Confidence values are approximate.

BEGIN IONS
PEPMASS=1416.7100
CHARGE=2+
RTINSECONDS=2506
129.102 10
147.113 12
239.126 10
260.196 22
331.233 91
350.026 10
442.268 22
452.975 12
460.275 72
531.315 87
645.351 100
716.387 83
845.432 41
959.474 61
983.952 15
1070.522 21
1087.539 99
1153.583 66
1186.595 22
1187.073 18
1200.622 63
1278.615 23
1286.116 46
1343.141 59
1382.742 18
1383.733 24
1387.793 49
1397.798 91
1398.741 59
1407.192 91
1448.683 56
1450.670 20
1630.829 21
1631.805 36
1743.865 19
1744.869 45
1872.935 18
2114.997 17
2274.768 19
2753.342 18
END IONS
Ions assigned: y1 +K (147.113) | y2 +L (260.196) | y3 +A (331.233) | y4 +E (460.275) | y5 +A (531.315) | y6 +N (645.351) | y7 +A (716.387) | y8 +E (845.432) | y9 +N (959.474) | y10 +Q (1087.539) | y11 +I (1200.622) | b20 2+ (1187.073) | y1-H2O (129.102) | y4-H2O (442.268) | y10-NH3 (1070.522) | b22-NH3 2+ (1278.615)
Possible peptides:
* M[+15.9949]NEDTVERIVRC[+57.0215]IIQNEANAEALK (confidence 0.90)
Mods: oxidation on M1 and carbamidomethylation on C12; Bond coverage: 11 of 23; From protein: RELT-like protein 2 (RELL2, Q8NC24); Observed mass: 2831.405 Da; Residues whose order the peaks leave open: M1-I13

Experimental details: The biological source of the sample is Homo sapiens. Dissociation method: HCD.